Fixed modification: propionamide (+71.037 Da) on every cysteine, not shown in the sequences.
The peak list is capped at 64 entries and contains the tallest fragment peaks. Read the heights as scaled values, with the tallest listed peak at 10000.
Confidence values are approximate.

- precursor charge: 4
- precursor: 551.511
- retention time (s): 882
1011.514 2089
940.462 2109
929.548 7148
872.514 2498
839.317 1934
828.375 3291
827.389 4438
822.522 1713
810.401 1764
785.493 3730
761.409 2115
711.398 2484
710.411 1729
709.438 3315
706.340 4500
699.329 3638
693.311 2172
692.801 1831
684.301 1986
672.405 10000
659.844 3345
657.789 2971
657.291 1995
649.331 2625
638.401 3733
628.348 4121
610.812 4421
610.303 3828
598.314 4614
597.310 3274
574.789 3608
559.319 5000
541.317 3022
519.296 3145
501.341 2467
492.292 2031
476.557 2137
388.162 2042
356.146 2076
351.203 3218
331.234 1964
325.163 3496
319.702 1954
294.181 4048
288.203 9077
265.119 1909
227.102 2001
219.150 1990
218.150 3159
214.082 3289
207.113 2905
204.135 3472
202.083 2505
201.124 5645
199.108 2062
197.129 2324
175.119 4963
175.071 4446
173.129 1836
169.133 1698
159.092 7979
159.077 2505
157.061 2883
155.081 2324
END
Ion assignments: {"294.181": "y(2)", "325.163": "y(5)(2+)", "706.340": "y(6)", "159.077": "b(2)", "657.291": "b(12)(2+)", "692.801": "b(13)(2+)", "657.789": "b(12)(2+) iso1"}
Call: ASFNHFDKDHGGALGPEEFK
ID confidence: fairly high
PTMs: none
Monoisotopic mass: 2202.0130 Da
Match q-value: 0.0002
Observed mass: 2202.015 Da
Residues the ladder does not order: A1-S2, F3-G12, P16-E18, F19-K20
Probably mixed in: SSGSLLNNAIK (2+, m/z 552.31): b(2) 175.071, y(3) 331.234, y(5) 559.319, y(6) 672.405, y(7) 785.493, y(8) 872.514

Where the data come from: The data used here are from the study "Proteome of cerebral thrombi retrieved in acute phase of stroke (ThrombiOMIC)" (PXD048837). Sample species: Homo sapiens. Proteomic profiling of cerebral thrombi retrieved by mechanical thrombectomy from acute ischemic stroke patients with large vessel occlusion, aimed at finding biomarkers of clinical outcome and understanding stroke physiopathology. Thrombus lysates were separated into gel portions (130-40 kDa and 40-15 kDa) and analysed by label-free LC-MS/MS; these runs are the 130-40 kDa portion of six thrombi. Digested with trypsin. Acquisition details: instrument Q Exactive, fragmentation HCD.